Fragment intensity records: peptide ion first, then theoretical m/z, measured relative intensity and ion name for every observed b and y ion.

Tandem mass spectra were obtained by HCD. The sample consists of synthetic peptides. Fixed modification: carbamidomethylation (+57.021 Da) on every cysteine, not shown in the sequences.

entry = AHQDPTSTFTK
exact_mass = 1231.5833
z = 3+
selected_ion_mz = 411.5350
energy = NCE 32
#m/e Int. Annotation
147.11 23 y1
198.12 1 y3 2+
209.10 68 b2
226.60 4 b4 2+
248.16 42 y2
275.12 2 b5 2+
325.65 3 b6 2+
337.16 21 b3
395.23 32 y3
452.19 100 b4
496.28 20 y4
549.24 9 b5
583.31 54 y5
650.29 4 b6
684.36 9 y6
//

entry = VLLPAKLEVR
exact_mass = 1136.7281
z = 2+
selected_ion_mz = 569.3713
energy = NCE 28
#m/e Int. Annotation
175.12 3 y1
213.16 58 b2
274.19 13 y2
322.71 1 y5 2+
326.24 11 b3
358.23 1 y6 2+
403.23 2 y3
406.75 81 y7 2+
423.30 1 b4
463.30 53 y8 2+
516.31 6 y4
519.84 7 y9 2+
644.41 6 y5
715.45 7 y6
735.51 1 b7
812.50 100 y7
864.56 6 b8
925.58 17 y8
963.62 1 b9
1038.67 1 y9
//

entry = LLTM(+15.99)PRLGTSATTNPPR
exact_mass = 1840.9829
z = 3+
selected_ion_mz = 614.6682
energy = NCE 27
#m/e Int. Annotation
175.12 1 y1
185.12 2 y3 2+
227.18 17 b2
242.14 1 y4 2+
272.17 1 y2
292.66 1 y5 2+
328.22 4 b3
343.19 2 y6 2+
369.22 14 y3
422.22 1 y8 2+
475.26 3 b4
483.27 10 y4
500.29 1 b9 2+
543.80 1 b10 2+
579.32 3 b11 2+
584.32 11 y5
629.84 1 b12 2+
684.37 45 y13 2+
685.36 18 y6
737.39 1 b14 2+
756.40 5 y7
757.89 17 y14 2+
785.92 1 b15 2+
808.41 100 y15 2+
843.43 3 y8
864.96 12 y16 2+
898.52 1 b8
944.48 1 y9
999.57 2 b9
1001.50 1 y10
1086.60 1 b10
1157.63 2 b11
1258.68 1 b12
//

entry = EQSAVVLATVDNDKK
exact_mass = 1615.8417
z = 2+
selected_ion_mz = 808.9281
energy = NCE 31
#m/e Int. Annotation
147.11 5 y1
258.11 22 b2
275.21 14 y2
345.14 10 b3
390.23 4 y3
416.18 17 b4
504.28 19 y4
515.25 21 b5
551.81 3 y10 2+
614.31 7 b6
619.30 23 y5
636.86 3 y12 2+
680.38 4 y13 2+
718.37 14 y6
819.42 42 y7
890.46 78 y8
1003.54 86 y9
1102.61 100 y10
1201.68 37 y11
1272.72 14 y12
1359.75 41 y13
//

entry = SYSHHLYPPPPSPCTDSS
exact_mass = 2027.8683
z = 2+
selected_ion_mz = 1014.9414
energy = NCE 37
#m/e Int. Annotation
475.19 46 b4
612.25 100 b5
666.24 93 y6
725.34 91 b6
850.32 21 y8
888.40 67 b7
947.38 96 y9
1044.43 31 y10
1141.48 24 y11
//

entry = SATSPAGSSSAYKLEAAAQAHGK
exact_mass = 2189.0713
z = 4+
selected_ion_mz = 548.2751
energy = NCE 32
#m/e Int. Annotation
147.11 13 y1
159.08 33 b2
204.13 12 y2
260.12 9 b3
341.19 10 y3
377.20 7 y8 2+
412.23 12 y4
540.28 15 y16 3+
540.29 15 y5
559.28 5 y17 3+
562.31 11 y11 2+
582.96 6 y18 3+
611.33 21 y6
615.31 100 y19 3+
643.85 7 y12 2+
644.33 17 y20 3+
679.36 9 y13 2+
682.36 15 y7
753.40 18 y8
766.40 10 y15 2+
809.91 12 y16 2+
838.42 41 y17 2+
873.94 28 y18 2+
882.44 16 y9
922.47 21 y19 2+
995.53 11 y10
//

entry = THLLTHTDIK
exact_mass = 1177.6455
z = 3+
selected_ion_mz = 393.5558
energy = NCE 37
#m/e Int. Annotation
147.11 58 y1
239.11 100 b2
260.20 42 y2
307.17 3 y5 2+
352.20 40 b3
357.69 1 y6 2+
375.22 5 y3
402.72 1 b7 2+
460.24 2 b8 2+
465.28 9 b4
476.27 10 y4
566.33 4 b5
613.33 5 y5
703.39 1 b6
714.38 4 y6
827.46 2 y7
//

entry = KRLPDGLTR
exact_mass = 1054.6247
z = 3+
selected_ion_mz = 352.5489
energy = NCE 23
#m/e Int. Annotation
175.12 24 y1
195.13 3 y3 2+
223.64 3 y4 2+
248.17 4 b4 2+
276.17 100 y2
305.69 36 b5 2+
329.68 14 y6 2+
386.22 5 y7 2+
389.25 73 y3
446.27 91 y4
464.27 34 y8 2+
561.30 20 y5
658.35 5 y6
//

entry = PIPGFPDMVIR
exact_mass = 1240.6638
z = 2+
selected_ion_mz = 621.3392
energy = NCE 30
#m/e Int. Annotation
175.12 7 y1
211.14 18 b2
365.70 3 y6 2+
439.23 9 y7 2+
516.27 100 y9 2+
518.31 11 y4
572.81 2 y10 2+
633.34 2 y5
730.39 51 y6
877.46 9 y7
934.48 21 y8
1031.53 90 y9
//